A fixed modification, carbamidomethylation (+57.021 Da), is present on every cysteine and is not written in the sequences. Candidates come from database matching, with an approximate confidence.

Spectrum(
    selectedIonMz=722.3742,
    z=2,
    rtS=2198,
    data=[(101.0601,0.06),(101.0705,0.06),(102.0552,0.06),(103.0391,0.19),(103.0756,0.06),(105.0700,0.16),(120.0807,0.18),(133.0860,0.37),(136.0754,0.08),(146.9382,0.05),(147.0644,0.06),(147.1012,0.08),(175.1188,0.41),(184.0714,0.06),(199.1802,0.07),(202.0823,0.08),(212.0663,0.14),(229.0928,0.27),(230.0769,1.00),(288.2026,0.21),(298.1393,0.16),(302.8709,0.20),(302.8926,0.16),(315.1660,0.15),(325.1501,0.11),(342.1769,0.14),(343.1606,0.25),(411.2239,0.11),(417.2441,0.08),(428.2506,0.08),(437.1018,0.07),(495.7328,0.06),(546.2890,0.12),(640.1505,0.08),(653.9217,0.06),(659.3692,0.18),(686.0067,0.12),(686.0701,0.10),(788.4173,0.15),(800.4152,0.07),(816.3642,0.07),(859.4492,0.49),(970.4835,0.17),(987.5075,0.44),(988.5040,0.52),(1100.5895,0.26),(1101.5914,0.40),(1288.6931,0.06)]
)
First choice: N[+0.9840]NLLQAELEELR picked at isotope +1, uncertain; NN[+0.9840]LLQ[+0.9840]AELEELR, outside chance; NNLLQ[+0.9840]AELEELR picked at isotope +1, outside chance; N[+0.9840]NLLQ[+0.9840]AELEELR, outside chance
Assignments, taking the likeliest candidate: [(101.0705, "imm Q"), (102.0552, "imm E"), (175.1188, "y(1)"), (202.0823, "a(2)"), (212.0663, "b(2)-H2O"), (230.0769, "b(2)"), (288.2026, "y(2)"), (315.1660, "a(3)"), (325.1501, "b(3)-H2O"), (343.1606, "b(3)"), (417.2441, "y(3)"), (546.2890, "y(4)"), (659.3692, "y(5)"), (788.4173, "y(6)"), (859.4492, "y(7)"), (970.4835, "y(8)-NH3"), (987.5075, "y(8)"), (988.5040, "y(8) 13C"), (1100.5895, "y(9)"), (1101.5914, "y(9) 13C")]

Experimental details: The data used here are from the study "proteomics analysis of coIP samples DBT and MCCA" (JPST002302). Sample species: Mus musculus. The sample: treatment: IgG control pull-down. Peptides were produced with trypsin as the protease. Data were collected with HCD fragmentation on Q Exactive.